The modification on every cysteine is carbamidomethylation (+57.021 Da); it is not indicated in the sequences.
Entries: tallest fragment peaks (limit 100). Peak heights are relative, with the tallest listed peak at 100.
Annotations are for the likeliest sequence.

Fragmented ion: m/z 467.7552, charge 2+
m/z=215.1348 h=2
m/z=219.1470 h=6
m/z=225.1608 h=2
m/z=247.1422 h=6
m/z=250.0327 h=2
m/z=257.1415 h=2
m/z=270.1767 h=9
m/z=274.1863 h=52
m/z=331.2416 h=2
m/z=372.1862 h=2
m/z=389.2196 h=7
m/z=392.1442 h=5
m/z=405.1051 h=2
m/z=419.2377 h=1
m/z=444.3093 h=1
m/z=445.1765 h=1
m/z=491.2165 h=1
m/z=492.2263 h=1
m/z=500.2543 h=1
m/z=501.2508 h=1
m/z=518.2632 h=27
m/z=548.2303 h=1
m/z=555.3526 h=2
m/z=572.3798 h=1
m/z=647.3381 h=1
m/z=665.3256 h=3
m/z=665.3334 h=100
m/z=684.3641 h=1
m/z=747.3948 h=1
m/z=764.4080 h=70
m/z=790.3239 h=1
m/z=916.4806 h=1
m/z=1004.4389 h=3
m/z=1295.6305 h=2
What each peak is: 274.1863 y2 +VR; 389.2196 y3 +D; 518.2632 y4 +E; 665.3256 y5 +F; 764.4080 y6 +V; 270.1767 b3 +GIV; 372.1862 y3-NH3; 500.2543 y4-H2O; 491.2165 VFED internal
Top hit: GIVFEDVR
Reliability: 99%
Modified residues: none
Bond coverage: 5 of 7
Precursor neutral mass: 933.496 Da
Stretches of unproven order: G1-I2, V7-R8

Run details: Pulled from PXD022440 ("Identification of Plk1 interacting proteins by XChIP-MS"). Organism: Xenopus laevis. Recorded for this sample: material: chromatin immunoprecipitate from sperm nuclei replicated in egg extract; extract: formaldehyde cross-linked chromatin immunoprecipitation, in-gel tryptic digest. Proteins were digested with trypsin. Analysis was carried out on TripleTOF 4600.